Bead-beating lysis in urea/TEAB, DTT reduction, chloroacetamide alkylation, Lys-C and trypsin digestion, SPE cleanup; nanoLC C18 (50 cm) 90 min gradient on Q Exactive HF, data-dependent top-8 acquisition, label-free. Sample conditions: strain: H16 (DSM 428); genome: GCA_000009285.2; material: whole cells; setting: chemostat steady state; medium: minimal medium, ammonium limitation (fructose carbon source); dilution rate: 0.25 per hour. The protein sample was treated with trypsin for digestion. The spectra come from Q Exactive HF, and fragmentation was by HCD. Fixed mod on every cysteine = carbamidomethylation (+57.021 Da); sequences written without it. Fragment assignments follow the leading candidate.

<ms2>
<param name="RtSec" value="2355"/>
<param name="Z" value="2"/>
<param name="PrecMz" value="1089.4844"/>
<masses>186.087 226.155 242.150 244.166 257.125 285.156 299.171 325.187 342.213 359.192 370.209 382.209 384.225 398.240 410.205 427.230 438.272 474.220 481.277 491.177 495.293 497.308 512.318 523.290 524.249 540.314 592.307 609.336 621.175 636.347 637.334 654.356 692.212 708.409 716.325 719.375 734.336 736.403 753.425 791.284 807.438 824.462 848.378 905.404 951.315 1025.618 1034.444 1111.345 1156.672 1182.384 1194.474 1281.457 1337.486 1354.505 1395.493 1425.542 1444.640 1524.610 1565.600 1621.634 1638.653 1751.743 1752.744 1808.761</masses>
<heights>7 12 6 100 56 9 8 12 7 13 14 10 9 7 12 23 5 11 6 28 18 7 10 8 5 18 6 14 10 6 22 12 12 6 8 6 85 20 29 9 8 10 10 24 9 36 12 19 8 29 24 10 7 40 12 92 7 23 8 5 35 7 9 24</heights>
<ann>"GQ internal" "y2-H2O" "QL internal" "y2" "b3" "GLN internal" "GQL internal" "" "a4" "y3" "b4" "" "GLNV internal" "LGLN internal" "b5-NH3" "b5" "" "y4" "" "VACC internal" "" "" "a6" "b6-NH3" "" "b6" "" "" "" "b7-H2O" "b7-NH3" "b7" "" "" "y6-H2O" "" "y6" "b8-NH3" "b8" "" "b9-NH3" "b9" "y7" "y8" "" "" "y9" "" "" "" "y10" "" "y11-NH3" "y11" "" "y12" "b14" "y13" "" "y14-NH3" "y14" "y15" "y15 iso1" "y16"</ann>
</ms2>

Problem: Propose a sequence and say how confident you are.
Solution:
1) AGQLGLNVACCEGNPYDDPK - very strong, 99%